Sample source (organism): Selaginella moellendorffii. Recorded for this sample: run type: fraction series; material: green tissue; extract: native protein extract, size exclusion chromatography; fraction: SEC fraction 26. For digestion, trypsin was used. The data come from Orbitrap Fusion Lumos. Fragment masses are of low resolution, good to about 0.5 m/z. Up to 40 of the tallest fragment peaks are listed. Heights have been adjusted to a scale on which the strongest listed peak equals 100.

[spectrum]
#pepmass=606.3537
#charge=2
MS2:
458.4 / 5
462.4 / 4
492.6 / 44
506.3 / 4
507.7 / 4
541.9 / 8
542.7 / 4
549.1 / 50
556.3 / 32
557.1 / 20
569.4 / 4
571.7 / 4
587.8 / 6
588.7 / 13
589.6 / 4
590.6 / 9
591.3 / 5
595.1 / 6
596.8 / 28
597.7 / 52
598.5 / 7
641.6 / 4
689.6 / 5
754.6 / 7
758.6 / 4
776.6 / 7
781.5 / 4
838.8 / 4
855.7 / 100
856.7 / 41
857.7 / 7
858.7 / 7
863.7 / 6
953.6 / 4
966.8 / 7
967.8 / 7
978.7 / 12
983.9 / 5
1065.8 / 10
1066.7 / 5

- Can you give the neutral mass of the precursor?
  Applying (m/z − 1.00728) × 2 yields 1210.693 Da.

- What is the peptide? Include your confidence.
  DIKPGQDVLVK (99%)

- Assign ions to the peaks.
  458.4 = y4+; 758.6 = y7+ +GQD; 855.7 = y8+ +P; 983.9 = y9+ +K; 492.6 = y9++; 549.1 = y10++ +I; 754.6 = b7+; 1065.8 = b10+ +VLV; 597.7 = p-H2O++; 856.7 = y8+ iso1; 1066.7 = b10+ iso1

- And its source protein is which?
  Aconitate hydratase (SELMODRAFT_133937, D8T7Z2), residues 858 to 868.